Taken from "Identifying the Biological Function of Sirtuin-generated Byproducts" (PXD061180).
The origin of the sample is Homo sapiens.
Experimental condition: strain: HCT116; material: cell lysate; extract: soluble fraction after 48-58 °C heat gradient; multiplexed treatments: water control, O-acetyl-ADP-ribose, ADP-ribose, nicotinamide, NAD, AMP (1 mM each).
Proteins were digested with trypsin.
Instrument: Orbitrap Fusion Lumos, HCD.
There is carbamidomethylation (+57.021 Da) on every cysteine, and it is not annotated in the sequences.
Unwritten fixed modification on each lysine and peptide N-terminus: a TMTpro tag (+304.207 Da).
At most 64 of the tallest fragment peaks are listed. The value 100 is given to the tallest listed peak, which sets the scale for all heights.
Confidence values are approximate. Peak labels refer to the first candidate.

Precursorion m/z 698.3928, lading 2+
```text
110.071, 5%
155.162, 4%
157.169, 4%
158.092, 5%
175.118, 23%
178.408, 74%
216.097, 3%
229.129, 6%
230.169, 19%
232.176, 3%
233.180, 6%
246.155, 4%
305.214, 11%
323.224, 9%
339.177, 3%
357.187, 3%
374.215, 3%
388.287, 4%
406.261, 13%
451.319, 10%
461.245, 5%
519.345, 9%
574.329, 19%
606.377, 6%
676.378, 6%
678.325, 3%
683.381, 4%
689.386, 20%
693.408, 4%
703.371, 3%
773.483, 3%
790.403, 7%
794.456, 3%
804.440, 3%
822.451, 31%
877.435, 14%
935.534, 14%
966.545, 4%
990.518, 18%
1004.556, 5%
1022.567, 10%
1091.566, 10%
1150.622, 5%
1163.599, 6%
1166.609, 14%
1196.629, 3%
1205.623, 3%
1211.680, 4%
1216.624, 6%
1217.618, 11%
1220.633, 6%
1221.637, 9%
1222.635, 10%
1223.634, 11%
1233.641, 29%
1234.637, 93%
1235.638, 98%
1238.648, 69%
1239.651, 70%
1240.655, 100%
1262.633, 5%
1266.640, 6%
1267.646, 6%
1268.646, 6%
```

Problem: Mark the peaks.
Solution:
y1 175.118
y2 246.155
y3 374.215
y4 461.245
y5 574.329
y6 703.371
y7 790.403
y8 877.435
y9 990.518
b1 406.261
b2 519.345
b3 606.377
b4 693.408
b5 822.451
b6 935.534
b7 1022.567
b8 1150.622
y1-NH3 158.092
y2-NH3 229.129
y3-NH3 357.187
b5-H2O 804.440
b7-H2O 1004.556
a5 794.456
prec-H2O++ 689.386
intact tag 305.214

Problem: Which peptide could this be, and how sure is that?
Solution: TLSSELSQAR
Match probability: 0.99
Alternative assignments: nothing close

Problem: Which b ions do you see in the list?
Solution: b1, b2, b3, b4, b5, b6, b7 and b8.

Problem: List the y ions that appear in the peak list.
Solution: y1, y2, y3, y4, y5, y6, y7, y8 and y9.

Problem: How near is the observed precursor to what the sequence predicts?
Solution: The calculated m/z comes out at 698.3918, for an error of +1.5 ppm.